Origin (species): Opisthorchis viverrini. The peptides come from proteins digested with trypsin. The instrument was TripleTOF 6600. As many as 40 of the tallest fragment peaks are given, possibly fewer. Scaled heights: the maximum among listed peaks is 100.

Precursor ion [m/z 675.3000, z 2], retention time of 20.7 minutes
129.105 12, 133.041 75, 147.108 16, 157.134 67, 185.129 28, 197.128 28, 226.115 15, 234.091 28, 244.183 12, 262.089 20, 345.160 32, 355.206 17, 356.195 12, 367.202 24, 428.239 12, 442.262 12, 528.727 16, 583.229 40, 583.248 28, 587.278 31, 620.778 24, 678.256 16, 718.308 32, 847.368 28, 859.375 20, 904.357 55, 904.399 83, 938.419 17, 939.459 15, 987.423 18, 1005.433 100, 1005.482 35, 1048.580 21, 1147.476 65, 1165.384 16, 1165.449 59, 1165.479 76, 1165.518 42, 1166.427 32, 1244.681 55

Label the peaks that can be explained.
147.108 (y1), 367.202 (y3), 587.278 (y5), 718.308 (y6), 847.368 (y7), 904.399 (y8), 1005.433 (y9), 1165.479 (y10), 583.229 (y10 2+), 185.129 (b2), 345.160 (b3), 129.105 (y1-H2O), 987.423 (y9-H2O), 1147.476 (y10-H2O), 157.134 (a2), 234.091 (int(C(+57.02)T-CO)), 262.089 (int(C(+57.02)T)), 133.041 (imm C(cam))

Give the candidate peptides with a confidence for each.
* ALC(+57.02)TGEMGYGYK | near certain

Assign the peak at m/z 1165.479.
m/z 1165.479 = y10; the last 10 residues (CTGEMGYGYK), charge 1+.

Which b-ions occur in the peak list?
b2 and b3.